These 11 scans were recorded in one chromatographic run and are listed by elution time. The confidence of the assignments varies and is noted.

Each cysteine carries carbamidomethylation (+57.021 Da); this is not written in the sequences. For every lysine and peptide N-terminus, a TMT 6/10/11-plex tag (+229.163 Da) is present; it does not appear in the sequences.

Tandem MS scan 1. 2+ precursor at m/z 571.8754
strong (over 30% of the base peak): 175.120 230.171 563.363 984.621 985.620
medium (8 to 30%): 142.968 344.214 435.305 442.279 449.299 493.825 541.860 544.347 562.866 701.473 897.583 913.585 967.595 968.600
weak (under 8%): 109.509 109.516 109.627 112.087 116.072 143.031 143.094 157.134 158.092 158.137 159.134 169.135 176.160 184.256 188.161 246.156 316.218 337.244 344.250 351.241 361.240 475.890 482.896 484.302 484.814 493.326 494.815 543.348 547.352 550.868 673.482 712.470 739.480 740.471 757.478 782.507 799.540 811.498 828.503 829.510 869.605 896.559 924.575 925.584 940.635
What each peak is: no ion series assigned
Proposed sequence: unknown
Precursor neutral mass: 1141.736 Da

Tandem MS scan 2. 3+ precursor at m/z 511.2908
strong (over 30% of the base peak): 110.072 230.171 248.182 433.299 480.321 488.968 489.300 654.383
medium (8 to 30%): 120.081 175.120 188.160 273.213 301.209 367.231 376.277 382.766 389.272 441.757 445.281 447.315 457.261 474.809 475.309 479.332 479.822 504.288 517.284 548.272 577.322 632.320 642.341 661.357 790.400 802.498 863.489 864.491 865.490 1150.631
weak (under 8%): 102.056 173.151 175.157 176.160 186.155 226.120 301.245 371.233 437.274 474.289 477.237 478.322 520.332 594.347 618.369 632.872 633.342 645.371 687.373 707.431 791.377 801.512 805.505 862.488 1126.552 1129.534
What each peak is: no ion series assigned
Proposed sequence: no reliable match
Precursor neutral mass: 1530.851 Da

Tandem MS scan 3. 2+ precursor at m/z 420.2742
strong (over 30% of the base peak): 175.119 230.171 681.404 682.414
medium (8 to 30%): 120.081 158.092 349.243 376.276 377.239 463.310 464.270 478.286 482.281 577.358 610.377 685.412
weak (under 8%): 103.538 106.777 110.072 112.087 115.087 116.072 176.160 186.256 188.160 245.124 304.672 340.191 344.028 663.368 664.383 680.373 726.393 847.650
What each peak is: no ion series assigned
Proposed sequence: no reliable match
Precursor neutral mass: 838.534 Da

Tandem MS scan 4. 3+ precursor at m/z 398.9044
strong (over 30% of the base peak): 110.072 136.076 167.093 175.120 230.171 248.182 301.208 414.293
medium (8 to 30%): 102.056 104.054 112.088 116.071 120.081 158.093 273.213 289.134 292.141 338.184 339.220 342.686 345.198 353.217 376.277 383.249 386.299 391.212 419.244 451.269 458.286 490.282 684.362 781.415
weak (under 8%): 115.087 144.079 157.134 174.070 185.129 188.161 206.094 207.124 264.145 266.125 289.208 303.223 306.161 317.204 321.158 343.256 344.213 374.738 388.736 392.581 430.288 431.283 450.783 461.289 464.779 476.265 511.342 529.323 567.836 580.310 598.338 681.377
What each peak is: no ion series assigned
Proposed sequence: not identified
Precursor neutral mass: 1193.691 Da

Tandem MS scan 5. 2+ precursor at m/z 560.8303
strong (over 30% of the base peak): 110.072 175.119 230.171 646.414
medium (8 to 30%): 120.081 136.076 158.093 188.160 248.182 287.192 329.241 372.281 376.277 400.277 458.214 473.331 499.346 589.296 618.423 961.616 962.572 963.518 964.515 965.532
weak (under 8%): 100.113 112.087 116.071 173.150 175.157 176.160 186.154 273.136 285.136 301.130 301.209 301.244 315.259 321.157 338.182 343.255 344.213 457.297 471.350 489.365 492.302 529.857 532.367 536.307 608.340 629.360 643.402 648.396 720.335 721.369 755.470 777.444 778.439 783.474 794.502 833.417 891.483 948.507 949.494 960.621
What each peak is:
- imm(H), 110.072
- imm(R-NH3), 112.087
- imm(F), 120.081
- imm(Y), 136.076
- y1-NH3, 158.093
- y1, 175.119
- whole tag, 230.171
- b1, 287.192
- y2-NH3, 321.157
- y2, 338.182
- a2, 372.281
- b2, 400.277
- y3-NH3, 458.214
- a3, 471.350
- b3, 499.346
- a4, 618.423
- b4, 646.414
- b5, 783.474
Proposed sequence: GIVFHYR - 0.99
Intensity explained: 51% | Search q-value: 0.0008 | Precursor neutral mass: 1119.646 Da

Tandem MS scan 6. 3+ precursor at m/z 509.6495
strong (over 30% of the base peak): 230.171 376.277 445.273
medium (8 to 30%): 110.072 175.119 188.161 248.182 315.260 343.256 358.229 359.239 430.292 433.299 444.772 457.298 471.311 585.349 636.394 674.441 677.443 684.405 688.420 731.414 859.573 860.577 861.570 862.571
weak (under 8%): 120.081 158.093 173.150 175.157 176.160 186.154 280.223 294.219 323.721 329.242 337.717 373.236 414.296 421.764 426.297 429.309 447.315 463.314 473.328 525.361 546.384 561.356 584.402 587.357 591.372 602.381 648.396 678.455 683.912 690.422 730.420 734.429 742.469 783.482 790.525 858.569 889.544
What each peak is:
- whole tag, 230.171
- b2, 358.229
- y1, 376.277
- y2, 433.299
- b3, 471.311
- b4, 584.402
- y10 2+, 585.349
- y4, 591.372
- y5, 688.420
- b6, 742.469
Proposed sequence: GAILTGPPGTGK - 0.90
Intensity explained: 30% | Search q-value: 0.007 | Precursor neutral mass: 1525.927 Da

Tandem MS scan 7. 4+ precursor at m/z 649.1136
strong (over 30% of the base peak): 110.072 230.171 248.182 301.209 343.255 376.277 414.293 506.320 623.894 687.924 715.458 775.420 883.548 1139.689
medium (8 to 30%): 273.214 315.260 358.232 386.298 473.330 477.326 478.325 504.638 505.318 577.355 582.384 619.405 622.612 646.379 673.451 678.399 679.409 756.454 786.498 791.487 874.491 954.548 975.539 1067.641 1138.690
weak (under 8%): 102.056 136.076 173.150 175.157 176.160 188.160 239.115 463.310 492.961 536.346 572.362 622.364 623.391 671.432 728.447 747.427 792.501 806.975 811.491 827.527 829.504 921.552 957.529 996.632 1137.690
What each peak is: no ion series assigned
Proposed sequence: unassigned
Precursor neutral mass: 2592.425 Da

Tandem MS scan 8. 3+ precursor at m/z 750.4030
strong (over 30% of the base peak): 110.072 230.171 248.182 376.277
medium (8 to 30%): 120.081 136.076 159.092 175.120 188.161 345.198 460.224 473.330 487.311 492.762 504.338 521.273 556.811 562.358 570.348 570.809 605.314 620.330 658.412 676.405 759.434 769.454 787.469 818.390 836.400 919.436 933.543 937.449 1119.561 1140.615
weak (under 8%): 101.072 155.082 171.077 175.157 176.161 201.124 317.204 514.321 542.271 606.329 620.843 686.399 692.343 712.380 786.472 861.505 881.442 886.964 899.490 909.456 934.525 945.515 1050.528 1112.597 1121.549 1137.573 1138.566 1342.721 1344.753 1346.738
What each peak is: no ion series assigned
Proposed sequence: none found
Precursor neutral mass: 2248.187 Da

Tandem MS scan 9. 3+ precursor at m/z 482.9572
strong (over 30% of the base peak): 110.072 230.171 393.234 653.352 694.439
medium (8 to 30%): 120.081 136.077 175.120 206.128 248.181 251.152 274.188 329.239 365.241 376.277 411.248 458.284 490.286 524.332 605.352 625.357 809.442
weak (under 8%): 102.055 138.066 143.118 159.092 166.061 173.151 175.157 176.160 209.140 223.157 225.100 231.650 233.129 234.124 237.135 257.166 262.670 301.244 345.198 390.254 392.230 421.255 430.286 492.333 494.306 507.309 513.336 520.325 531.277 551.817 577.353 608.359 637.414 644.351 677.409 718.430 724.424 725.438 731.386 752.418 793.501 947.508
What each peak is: no ion series assigned
Proposed sequence: not identified
Precursor neutral mass: 1445.850 Da

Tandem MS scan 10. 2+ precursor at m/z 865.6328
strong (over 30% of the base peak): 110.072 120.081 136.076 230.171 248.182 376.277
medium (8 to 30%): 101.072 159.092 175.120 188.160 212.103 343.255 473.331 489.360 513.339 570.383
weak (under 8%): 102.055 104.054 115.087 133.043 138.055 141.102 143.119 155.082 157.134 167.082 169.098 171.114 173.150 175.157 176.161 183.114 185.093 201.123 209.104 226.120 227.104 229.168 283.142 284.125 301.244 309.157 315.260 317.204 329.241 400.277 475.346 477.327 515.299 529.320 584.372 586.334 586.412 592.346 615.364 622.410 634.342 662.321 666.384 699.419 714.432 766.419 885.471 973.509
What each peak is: no ion series assigned
Proposed sequence: unassigned
Precursor neutral mass: 1729.251 Da

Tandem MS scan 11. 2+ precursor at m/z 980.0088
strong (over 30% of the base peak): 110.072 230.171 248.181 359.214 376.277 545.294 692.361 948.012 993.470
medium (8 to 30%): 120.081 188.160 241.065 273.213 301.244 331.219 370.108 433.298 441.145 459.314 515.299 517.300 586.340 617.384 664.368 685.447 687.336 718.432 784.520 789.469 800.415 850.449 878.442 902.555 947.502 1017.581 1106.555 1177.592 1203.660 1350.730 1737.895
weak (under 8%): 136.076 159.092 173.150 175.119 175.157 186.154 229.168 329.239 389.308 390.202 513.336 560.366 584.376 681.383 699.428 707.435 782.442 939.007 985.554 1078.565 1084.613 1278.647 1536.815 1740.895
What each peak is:
- imm(F), 120.081
- imm(W), 159.092
- whole tag, 230.171
- a1, 331.219
- b1, 359.214
- y1, 376.277
- y2-CH4SO, 459.314
- a2, 517.300
- b2, 545.294
- y3-CH4SO, 560.366
- y4-CH4SO, 617.384
- a3, 664.368
- y4, 681.383
- b3, 692.361
- y5-CH4SO, 718.432
- y6-CH4SO, 789.469
- a4, 850.449
- b4, 878.442
- y7-CH4SO, 902.555
- prec-CH4SO 2+, 948.012
- b5, 993.470
- y8-CH4SO, 1017.581
- a6, 1078.565
- b6, 1106.555
- b7, 1177.592
- y9-CH4SO, 1203.660
- b8, 1278.647
- y10-CH4SO, 1350.730
- y11-CH4SO, 1536.815
Proposed sequence: EWFWDLATGTM[Oxidation]K - 0.99
Intensity explained: 66% | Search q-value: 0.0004 | Precursor neutral mass: 1958.003 Da

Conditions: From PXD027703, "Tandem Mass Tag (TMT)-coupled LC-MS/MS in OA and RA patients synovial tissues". Biological source: Homo sapiens. Digestion of the proteins employed trypsin. Fragment spectra were generated by HCD and measured on Q Exactive.